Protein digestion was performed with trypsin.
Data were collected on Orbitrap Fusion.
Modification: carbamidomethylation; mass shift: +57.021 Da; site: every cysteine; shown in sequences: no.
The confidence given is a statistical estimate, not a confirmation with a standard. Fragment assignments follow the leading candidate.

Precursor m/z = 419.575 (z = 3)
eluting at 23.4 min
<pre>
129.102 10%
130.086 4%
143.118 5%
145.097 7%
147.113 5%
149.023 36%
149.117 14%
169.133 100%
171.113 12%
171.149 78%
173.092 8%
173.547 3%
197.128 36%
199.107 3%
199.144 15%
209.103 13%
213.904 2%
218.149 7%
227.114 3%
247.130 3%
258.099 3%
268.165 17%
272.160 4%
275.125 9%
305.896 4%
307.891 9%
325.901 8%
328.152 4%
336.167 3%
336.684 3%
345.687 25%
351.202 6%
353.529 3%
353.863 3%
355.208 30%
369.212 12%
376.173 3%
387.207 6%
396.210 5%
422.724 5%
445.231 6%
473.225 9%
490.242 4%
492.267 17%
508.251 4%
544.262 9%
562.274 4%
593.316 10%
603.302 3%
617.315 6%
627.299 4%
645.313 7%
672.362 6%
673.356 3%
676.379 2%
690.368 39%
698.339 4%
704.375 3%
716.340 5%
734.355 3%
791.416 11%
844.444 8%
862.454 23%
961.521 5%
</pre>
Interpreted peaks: 147.113 y1 +K | 218.149 y2 +A | 355.208 y3 +H | 492.267 y4 +H | 593.316 y5 +T | 690.368 y6 +P | 345.687 y6++ | 791.416 y7 +T | 396.210 y7++ | 862.454 y8 +A | 961.521 y9 +V | 353.529 y10+++ +P | 199.144 b2 +VV | 129.102 y1-H2O | 130.086 y1-NH3 | 672.362 y6-H2O | 336.684 y6-H2O++ | 387.207 y7-H2O++ | 844.444 y8-H2O | 422.724 y8-H2O++ | 171.149 a2 | 143.118 internal VA-CO | 145.097 internal AT-CO | 169.133 internal VP-CO | 171.113 internal VA | 173.092 internal AT | 197.128 internal VP | 199.107 internal TP | 209.103 internal HA | 247.130 internal HH-CO | 268.165 internal PVA | 272.160 internal VAT | 275.125 internal HH | 336.167 internal PTH | 369.212 internal PVAT | 376.173 internal THH | 473.225 internal PTHH | 544.262 internal PTHHA | 353.863 y10+++ M+1
Plausible peptides: {"VVPVATPTHHAK": 0.99}
Bonds covered: 10 of 11; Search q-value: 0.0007